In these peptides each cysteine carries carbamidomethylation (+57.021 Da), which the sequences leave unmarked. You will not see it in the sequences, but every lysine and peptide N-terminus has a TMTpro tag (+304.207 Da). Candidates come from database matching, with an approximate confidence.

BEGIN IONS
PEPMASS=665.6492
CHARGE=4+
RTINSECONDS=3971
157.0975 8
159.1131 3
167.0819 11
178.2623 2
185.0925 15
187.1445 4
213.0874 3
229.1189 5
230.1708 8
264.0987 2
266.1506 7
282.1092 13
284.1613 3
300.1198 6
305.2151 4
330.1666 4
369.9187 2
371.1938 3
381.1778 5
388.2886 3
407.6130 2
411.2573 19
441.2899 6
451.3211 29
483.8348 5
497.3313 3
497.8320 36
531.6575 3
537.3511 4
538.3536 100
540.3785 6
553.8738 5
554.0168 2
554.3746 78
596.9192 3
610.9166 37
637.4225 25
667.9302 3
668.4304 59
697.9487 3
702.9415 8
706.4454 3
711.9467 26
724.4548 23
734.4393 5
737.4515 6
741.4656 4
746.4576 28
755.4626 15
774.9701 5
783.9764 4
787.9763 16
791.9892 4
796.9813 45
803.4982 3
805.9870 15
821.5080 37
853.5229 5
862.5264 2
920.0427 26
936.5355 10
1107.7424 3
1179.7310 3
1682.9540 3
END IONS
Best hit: KGSLLIDSSTIDPSVSK, probability 99%
PTMs: only the fixed ones | Protein match: 3-hydroxyisobutyrate dehydrogenase, mitochondrial (Hibadh, Q99L13) | Order taken from the database: K1-S3
Ion assignments:
* 157.0975 = int. PS-28
* 167.0819 = int. PS-18
* 185.0925 = int. PS
* 213.0874 = int. DP
* 229.1189 = int. ID
* 266.1506 = int. PSV-18
* 282.1092 = int. DPS-18
* 284.1613 = int. PSV
* 300.1198 = int. DPS
* 305.2151 = cleaved tag
* 330.1666 = int. TID
* 371.1938 = int. PSVS
* 411.2573 = y5^2
* 441.2899 = b3^2
* 451.3211 = y1
* 497.8320 = b4^2
* 538.3536 = y2
* 554.3746 = b5^2
* 610.9166 = b6^2
* 637.4225 = y3
* 668.4304 = b7^2
* 702.9415 = b8-18^2
* 706.4454 = y4-18
* 711.9467 = b8^2
* 724.4548 = y4
* 746.4576 = b9-18^2
* 755.4626 = b9^2
* 796.9813 = b10-18^2
* 803.4982 = y5-18
* 805.9870 = b10^2
* 821.5080 = y5
* 853.5229 = b11-18^2
* 862.5264 = b11^2
* 920.0427 = b12^2
* 936.5355 = y6
* 1107.7424 = b5

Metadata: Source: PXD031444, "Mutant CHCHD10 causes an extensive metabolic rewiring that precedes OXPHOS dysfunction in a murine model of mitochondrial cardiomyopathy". Sample origin: Mus musculus. Sample details: material: heart. Enzyme used for proteolysis: trypsin. Peptides were fragmented with HCD and the spectra were recorded on Orbitrap Fusion Lumos.